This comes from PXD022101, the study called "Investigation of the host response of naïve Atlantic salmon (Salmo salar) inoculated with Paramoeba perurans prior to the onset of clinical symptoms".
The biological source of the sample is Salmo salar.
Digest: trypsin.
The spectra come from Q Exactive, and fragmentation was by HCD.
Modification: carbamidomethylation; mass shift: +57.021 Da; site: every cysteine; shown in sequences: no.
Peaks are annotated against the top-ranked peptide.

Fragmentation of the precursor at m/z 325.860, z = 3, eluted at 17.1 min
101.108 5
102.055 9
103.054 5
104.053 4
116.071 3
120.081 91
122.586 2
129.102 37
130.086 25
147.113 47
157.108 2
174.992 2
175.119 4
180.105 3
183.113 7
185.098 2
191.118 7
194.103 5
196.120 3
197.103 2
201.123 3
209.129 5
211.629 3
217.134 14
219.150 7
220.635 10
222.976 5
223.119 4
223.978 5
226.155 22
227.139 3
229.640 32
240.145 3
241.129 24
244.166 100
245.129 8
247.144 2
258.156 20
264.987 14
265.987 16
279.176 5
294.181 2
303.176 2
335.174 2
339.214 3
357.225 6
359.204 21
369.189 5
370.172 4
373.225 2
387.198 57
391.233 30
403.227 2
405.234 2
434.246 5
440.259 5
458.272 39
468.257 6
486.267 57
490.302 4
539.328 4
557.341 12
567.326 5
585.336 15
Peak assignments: y(1) (147.113); y(2) (244.166); y(2)^2+ (122.586); y(3) (391.233); y(3)^2+ (196.120); y(4) (490.302); b(2) (258.156); b(3) (387.198); b(3)^2+ (194.103); b(4) (486.267); b(5) (585.336); y(1)-H2O (129.102); y(1)-NH3 (130.086); y(2)-H2O (226.155); y(2)-NH3 (227.139); y(3)-H2O (373.225); b(2)-H2O (240.145); b(2)-NH3 (241.129); b(3)-H2O (369.189); b(3)-NH3 (370.172); b(3)-H2O^2+ (185.098); b(4)-H2O (468.257); b(5)-H2O (567.326); a(3) (359.204); a(4) (458.272); a(5) (557.341); int FP-CO (217.134); int VF-CO (219.150); int FP (245.129); int VF (247.144); imm. K (101.108); imm. E (102.055); imm. F (120.081)
Candidate: TREVVFPK (prob. 99%)
Modified residues: none
Formula: C45H74N12O12
Monoisotopic mass: 974.5549 Da
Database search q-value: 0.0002
From protein: Heparin cofactor 2 (LOC106580206, A0A1S3NM66)
Protein positions: 403-410
Protein's organism: Salmo salar
Precursor neutral mass: 974.558 Da
Residues whose order the peaks leave open: T1-R2